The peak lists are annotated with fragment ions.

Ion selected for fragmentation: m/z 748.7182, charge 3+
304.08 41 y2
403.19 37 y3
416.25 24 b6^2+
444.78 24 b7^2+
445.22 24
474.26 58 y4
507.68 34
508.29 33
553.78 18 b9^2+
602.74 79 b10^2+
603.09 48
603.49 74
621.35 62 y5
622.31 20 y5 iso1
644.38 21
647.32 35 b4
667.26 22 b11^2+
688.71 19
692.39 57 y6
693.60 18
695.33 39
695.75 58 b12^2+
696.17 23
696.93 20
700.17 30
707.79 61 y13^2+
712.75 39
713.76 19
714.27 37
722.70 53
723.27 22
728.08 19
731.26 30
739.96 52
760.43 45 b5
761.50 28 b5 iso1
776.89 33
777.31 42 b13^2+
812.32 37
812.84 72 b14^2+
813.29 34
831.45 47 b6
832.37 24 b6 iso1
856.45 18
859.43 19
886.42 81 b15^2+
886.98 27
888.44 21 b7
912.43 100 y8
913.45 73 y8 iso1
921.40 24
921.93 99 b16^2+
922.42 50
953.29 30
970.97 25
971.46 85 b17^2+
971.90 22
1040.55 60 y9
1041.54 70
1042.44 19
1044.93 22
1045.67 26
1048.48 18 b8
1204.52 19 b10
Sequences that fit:
* (tmtpro)-ADGVIAGC(cam)GVQGYAFAVER | secure, 99%
Modifications: a TMTpro tag on the N-terminus and carbamidomethylation on C8 | Elemental formula: C92[13C]7H155N25[15N]2O30S | Calculated monoisotopic mass: 2243.1329 Da | Error: -0.1 ppm | Intensity explained: 56% | Cleavages seen: 14 of 18 | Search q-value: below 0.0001 | Protein match: 3-dehydroquinate dehydratase (aroQ, A0A291Q5C3) | Protein's organism: Streptomyces formicae

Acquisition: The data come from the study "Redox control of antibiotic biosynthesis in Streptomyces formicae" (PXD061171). Source species: Streptomyces formicae. Experimental condition: material: whole-cell biomass; medium: SFM agar; time: 5 days growth. The protein sample was treated with trypsin for digestion. Which instrument and fragmentation? Orbitrap Eclipse and CID. Expect fragment mass errors of up to 0.5 m/z.